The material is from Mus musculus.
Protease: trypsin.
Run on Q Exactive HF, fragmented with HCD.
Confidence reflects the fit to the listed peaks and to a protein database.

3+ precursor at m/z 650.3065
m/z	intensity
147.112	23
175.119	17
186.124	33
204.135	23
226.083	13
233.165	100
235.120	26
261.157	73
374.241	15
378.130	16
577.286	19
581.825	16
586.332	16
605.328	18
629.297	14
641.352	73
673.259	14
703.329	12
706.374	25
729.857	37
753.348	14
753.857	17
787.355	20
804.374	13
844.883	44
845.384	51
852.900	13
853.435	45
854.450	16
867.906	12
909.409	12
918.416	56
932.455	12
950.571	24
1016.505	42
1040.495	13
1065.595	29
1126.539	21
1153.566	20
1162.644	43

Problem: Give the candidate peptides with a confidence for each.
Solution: IFDDFGTHYFTSGSLGGK (confidence 99%)

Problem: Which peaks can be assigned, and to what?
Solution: 147.112 -> y1, 204.135 -> y2, 374.241 -> y4, 605.328 -> y7, 706.374 -> y8, 853.435 -> y9, 1016.505 -> y10, 1153.566 -> y11, 577.286 -> y11^2, 729.857 -> y14^2, 918.416 -> y17^2, 261.157 -> b2, 844.883 -> b15^2, 186.124 -> y2-18, 909.409 -> y17-18^2, 233.165 -> a2, 378.130 -> int. FDD, 845.384 -> b15^2+i

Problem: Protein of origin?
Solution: Complement component C6 (C6, E9Q6D8), residues 357 to 374.

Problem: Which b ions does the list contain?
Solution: b2 and b15.

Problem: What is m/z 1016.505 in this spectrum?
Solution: m/z: 1016.505 | Ion: y10 | Description: the last 10 residues (YFTSGSLGGK), charge 1+

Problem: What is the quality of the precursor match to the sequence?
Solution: Theory gives m/z 650.3074; the error is then -1.3 ppm.